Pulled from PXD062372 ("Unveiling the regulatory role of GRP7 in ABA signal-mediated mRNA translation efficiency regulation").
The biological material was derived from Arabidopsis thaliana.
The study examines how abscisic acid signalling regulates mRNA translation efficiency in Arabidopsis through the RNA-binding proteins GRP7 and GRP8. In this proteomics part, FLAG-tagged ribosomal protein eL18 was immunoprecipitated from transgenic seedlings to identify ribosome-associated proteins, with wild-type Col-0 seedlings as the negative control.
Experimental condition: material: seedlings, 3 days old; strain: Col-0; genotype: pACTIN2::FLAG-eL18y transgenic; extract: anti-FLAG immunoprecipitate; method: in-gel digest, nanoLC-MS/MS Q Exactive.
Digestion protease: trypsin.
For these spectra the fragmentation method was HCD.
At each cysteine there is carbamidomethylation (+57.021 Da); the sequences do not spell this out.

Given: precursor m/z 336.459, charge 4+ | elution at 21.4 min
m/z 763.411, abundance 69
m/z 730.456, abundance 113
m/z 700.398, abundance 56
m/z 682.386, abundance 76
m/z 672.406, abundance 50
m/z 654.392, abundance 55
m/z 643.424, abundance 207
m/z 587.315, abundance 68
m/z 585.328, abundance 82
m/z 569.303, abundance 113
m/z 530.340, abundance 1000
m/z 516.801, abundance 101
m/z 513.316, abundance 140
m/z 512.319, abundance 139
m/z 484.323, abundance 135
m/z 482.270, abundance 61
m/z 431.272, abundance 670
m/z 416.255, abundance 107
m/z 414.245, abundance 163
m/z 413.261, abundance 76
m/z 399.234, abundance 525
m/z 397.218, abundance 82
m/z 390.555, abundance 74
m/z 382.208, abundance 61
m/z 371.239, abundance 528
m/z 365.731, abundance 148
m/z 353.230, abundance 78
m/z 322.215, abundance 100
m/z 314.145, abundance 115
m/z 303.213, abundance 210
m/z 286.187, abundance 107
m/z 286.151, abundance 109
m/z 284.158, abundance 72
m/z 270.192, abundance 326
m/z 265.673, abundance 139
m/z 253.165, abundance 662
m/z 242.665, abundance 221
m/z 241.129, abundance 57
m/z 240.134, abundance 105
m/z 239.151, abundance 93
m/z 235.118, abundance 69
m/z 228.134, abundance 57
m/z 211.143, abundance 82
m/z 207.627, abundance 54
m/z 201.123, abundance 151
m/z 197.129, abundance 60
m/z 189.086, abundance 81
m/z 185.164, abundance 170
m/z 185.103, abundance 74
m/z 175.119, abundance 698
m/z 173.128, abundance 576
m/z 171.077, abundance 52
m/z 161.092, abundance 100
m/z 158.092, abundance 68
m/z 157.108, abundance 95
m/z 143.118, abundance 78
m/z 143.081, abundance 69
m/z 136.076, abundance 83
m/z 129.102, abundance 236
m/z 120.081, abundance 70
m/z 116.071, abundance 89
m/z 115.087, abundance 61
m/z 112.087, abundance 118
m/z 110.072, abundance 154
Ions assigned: y1 +R 175.12 | y2 +K 303.21 | y3 +Q 431.27 | y4 +V 530.34 | y4++ 265.67 | y5 +L 643.42 | y5++ 322.22 | y6 +S 730.46 | y6++ 365.73 | y7++ +T 416.26 | b2 +IR 270.19 | b3 +E 399.23 | b4 +L 512.32 | b6 +TS 700.40 | y1-H2O 157.11 | y1-NH3 158.09 | y2-NH3 286.19 | y3-H2O 413.26 | y3-NH3 414.25 | y3-NH3++ 207.63 | y4-NH3 513.32 | b2-NH3 253.17 | b3-NH3 382.21 | b6-H2O 682.39 | a3 371.24 | a4 484.32 | a6 672.41 | internal TS-CO 161.09 | internal TS-H2O 171.08 | internal SL-CO 173.13 | internal TS 189.09 | internal SL 201.12 | internal VQ 228.13 | internal RE 286.15 | imm R-NH3 112.09
Peptide call: IRELTSLVQKR - 99%
Calculated mass: 1341.8092 Da
Bonds covered: 9 of 10
Order not fixed by the main ion series: I1-R2